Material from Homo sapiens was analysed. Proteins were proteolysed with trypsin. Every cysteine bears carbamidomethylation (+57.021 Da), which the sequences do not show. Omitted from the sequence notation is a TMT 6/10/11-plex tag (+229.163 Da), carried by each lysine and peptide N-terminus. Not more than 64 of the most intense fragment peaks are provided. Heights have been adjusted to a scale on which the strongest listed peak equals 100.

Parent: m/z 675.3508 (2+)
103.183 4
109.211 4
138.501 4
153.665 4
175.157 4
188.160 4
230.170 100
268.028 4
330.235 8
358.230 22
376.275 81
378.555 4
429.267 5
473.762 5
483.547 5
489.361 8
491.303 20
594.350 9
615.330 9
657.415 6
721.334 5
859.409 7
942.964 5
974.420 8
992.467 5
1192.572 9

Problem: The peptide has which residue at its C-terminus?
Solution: Lysine [K].

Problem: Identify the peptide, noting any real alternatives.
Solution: QAADEDDK [firm]

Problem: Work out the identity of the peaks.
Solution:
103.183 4 unknown
109.211 4 unknown
138.501 4 unknown
153.665 4 unknown
175.157 4 unknown
188.160 4 unknown
230.170 100 intact tag
268.028 4 unknown
330.235 8 a1
358.230 22 b1
376.275 81 y1
378.555 4 unknown
429.267 5 b2
473.762 5 unknown
483.547 5 unknown
489.361 8 unknown
491.303 20 y2
594.350 9 unknown
615.330 9 b4
657.415 6 unknown
721.334 5 unknown
859.409 7 b6
942.964 5 unknown
974.420 8 b7
992.467 5 y7
1192.572 9 unknown

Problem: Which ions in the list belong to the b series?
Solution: b1, b2, b4, b6 and b7.

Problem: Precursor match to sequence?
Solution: Calculation gives m/z 675.3511, hence an error of -0.4 ppm.

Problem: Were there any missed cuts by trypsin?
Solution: No.

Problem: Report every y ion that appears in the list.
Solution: y1, y2 and y7.